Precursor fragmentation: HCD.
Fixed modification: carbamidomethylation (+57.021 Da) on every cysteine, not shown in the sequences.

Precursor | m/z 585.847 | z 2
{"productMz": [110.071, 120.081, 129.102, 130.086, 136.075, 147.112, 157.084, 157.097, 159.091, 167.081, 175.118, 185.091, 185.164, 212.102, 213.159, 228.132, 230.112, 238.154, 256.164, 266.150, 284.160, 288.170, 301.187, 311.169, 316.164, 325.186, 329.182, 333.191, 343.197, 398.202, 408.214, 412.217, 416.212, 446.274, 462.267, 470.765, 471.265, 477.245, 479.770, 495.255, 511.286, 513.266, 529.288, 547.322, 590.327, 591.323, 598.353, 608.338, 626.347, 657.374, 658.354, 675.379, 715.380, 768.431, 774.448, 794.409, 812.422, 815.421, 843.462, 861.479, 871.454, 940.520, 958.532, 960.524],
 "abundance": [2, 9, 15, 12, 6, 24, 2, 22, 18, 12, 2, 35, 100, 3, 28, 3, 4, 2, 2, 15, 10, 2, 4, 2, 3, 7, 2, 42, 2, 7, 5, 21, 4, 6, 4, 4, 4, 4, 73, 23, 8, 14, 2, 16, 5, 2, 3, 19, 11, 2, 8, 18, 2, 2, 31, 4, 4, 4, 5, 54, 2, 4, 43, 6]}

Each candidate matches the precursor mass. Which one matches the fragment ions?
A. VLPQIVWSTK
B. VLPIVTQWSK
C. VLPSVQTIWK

C (VLPSVQTIWK). Matching b and y ions: 5 for A, 5 for B and 10 for C.

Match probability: 99%
Marked peaks: {"y_1-H2O+": 129.10, "y_1-NH3+": 130.09, "y_1+": 147.11, "internal-PS-CO": 157.10, "imm. W": 159.09, "internal-PS-H2O": 167.08, "internal-PS": 185.09, "a_2+": 185.16, "internal-QT-H2O": 212.10, "b_2+": 213.16, "internal-VQ": 228.13, "internal-QT": 230.11, "internal-PSV-H2O": 266.15, "internal-PSV": 284.16, "internal-VQT-H2O": 311.17, "y_2-NH3+": 316.16, "internal-QTI-H2O": 325.19, "internal-VQT": 329.18, "y_2+": 333.19, "internal-QTI": 343.20, "internal-PSVQ": 412.22, "internal-SVQT": 416.21, "y_3+": 446.27, "y_8-H2O++": 470.77, "y_8-H2O++ isotope": 471.27, "y_8++": 479.77, "internal-PSVQT": 513.27, "y_4+": 547.32, "internal-PSVQTI": 626.35, "y_5-H2O+": 657.37, "y_5-NH3+": 658.35, "y_5+": 675.38, "y_6+": 774.45, "y_7-H2O+": 843.46, "y_7+": 861.48, "y_8-H2O+": 940.52, "y_8+": 958.53}